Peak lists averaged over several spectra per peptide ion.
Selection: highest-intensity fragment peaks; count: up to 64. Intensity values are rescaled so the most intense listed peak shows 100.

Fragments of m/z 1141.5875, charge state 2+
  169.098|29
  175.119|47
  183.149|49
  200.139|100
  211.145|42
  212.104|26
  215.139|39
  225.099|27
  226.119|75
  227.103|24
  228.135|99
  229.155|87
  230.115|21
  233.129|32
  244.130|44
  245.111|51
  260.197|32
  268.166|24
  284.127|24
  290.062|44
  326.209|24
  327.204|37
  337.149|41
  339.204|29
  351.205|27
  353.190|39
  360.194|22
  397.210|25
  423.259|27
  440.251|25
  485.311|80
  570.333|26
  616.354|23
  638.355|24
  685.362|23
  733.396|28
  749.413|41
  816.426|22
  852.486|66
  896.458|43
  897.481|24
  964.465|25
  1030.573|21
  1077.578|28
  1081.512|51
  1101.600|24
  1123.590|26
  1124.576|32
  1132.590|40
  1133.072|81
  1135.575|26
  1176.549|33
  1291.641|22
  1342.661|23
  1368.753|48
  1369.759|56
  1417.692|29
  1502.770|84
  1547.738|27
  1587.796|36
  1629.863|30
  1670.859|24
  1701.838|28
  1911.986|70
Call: QNKPINGIMNYIYYFYLK
Match confidence: 99%
Modifications: none
Explained intensity: 23%
Bonds covered: 10 of 17
Peak labels: 1133.072: parent-NH3++, 1911.986: y15, 896.458: y6, 1132.590: parent-H2O++, 353.190: b3-H2O, 1587.796: y12, 260.197: y2, 1417.692: y10, 733.396: y5, 1077.578: y17++, 1701.838: y13, 423.259: y3, 225.099: b2-H2O, 570.333: y4, 685.362: b12-NH3++

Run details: The sample is from Escherichia coli. Precursors were fragmented using HCD.